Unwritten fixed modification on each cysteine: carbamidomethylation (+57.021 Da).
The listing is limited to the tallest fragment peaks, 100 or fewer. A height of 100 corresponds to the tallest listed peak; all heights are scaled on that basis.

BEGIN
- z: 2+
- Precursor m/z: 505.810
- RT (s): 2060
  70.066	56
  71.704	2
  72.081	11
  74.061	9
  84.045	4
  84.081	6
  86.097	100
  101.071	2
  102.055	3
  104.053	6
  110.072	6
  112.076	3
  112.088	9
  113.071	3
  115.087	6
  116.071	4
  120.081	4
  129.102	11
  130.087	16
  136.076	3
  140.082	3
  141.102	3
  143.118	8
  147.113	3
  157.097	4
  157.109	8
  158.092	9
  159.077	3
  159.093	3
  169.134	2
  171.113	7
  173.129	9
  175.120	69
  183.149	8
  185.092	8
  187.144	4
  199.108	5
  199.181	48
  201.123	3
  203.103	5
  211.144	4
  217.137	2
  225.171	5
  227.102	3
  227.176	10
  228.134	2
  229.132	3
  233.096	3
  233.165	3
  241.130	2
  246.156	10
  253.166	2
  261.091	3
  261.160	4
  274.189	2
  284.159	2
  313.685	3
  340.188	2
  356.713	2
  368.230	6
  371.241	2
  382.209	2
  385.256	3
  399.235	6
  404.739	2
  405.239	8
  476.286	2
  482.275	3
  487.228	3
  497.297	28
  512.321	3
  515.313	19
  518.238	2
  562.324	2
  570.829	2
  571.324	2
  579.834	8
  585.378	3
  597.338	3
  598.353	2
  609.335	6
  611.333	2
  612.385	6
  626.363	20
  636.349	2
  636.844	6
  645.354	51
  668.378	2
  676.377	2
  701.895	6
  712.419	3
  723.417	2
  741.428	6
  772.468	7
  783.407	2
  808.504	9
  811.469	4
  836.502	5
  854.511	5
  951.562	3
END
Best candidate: RIEINPLR
Reliability: confident, 99%
Modifications: none; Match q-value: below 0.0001; Protein match: Histidine--tRNA ligase (hisS, A0ABY6I290); Position in protein: 197-204; Organism: Streptomyces peucetius; Measured neutral mass: 1009.605 Da; Order not fixed by the main ion series: none
Marked peaks:
* 70.066 = immonium P
* 84.045 = immonium E-H2O
* 86.097 = immonium L/I
* 102.055 = immonium E
* 112.088 = immonium R-NH3
* 157.109 = y1-H2O+
* 158.092 = y1-NH3+
* 175.120 = y1+
* 183.149 = PL-CO internal
* 211.144 = PL internal
* 228.134 = IN internal
* 253.166 = b2-NH3+
* 313.685 = b5++
* 368.230 = y3-NH3+
* 371.241 = a3+
* 382.209 = b3-NH3+
* 385.256 = y3+
* 399.235 = b3+
* 482.275 = y4-NH3+
* 497.297 = precursor-NH3++
* 512.321 = b4+
* 609.335 = b5-NH3+
* 612.385 = y5+
* 626.363 = b5+
* 723.417 = b6+
* 741.428 = y6+
* 808.504 = a7+
* 836.502 = b7+
* 854.511 = y7+

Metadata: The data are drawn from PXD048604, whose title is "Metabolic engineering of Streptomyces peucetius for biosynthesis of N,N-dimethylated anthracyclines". The sample originates from Streptomyces peucetius subsp. caesius. The protease used was trypsin. MS/MS on Q Exactive HF, fragmentation by HCD.